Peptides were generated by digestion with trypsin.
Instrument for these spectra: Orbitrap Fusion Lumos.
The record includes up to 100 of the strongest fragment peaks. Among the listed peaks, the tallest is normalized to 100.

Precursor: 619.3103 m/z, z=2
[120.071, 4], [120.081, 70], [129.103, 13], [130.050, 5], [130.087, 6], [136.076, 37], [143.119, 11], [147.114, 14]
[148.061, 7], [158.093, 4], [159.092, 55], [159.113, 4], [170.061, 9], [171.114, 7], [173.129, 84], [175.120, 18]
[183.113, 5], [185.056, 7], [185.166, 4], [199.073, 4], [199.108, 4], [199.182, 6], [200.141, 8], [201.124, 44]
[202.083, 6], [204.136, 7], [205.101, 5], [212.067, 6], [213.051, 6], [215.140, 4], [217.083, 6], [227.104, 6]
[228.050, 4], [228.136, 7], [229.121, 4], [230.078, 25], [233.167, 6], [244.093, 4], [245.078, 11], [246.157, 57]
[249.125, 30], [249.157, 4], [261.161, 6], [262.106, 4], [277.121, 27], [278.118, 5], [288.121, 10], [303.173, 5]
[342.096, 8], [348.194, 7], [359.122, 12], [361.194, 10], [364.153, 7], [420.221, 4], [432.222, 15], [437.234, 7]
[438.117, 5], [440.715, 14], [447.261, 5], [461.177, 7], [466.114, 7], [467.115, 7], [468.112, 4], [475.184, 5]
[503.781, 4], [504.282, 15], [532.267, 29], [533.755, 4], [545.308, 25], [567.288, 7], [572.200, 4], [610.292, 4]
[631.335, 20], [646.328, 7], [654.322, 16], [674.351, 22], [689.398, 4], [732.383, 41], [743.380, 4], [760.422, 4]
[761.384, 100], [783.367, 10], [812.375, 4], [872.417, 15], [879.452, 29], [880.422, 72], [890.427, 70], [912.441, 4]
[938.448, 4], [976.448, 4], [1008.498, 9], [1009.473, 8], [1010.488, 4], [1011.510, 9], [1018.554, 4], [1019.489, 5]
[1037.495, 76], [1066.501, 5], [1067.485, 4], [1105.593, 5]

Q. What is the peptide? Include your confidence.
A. SLFESELADAR [very strong, 99%]

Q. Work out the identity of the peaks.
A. y1 = 175.120; y2 = 246.157; y4 = 432.222; y5 = 545.308; y6 = 674.351; y7 = 761.384; y8 = 890.427; y9 = 1037.495; b2 = 201.124; b3 = 348.194; y1-NH3 = 158.093; y8-H2O = 872.417; y9-H2O = 1019.489; b2-H2O = 183.113; a2 = 173.129; internal ES-H2O = 199.073; internal ES = 217.083; internal LF-CO = 233.167; internal FE-CO = 249.125; internal LF = 261.161; internal FE = 277.121; internal FES = 364.153; F immonium = 120.081

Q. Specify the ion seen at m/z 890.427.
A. The peak at m/z 890.427 is the ion y8, which here means the last 8 residues (ESELADAR), charge 1+.

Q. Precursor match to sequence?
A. Calculation gives m/z 619.3066, hence an error of +6.0 ppm.